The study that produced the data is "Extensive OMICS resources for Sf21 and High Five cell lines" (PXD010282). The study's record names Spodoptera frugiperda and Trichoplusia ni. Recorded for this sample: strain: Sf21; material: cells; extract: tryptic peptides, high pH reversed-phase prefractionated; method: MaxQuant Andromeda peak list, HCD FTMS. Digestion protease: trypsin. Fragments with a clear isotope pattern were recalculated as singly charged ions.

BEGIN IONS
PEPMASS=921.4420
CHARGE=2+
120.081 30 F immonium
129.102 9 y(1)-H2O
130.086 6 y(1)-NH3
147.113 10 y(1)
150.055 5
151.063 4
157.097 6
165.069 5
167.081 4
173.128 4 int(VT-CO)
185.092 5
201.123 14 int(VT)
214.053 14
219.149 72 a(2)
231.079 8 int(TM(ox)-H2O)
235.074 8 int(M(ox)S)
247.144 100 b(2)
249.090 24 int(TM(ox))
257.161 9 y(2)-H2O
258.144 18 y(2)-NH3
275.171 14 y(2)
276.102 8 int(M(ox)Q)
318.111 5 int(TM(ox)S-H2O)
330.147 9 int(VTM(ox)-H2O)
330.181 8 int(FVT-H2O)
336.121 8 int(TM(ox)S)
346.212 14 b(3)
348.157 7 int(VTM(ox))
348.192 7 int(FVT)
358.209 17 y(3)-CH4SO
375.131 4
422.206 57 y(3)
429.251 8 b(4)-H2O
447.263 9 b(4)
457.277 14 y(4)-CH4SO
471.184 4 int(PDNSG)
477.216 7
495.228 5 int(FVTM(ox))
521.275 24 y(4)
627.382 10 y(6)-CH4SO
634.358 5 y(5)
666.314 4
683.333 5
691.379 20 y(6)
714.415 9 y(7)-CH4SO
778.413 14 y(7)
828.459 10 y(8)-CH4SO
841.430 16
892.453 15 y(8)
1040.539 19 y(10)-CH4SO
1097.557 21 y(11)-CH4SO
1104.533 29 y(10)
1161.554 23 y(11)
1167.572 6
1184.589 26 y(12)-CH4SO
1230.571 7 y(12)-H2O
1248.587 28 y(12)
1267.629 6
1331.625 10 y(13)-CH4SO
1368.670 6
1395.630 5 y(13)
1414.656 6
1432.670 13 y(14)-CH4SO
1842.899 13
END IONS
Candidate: VFVTM(ox)SGPDNSGLVM(ox)QK
Certainty: 0.99
Runners-up: none
PTMs: oxidation on M5 and oxidation on M15
Chemical formula: C78H128N20O27S2
Mass error: -0.3 ppm
Organism: Spodoptera frugiperda
Order taken from the database: V1-F2, P8-D9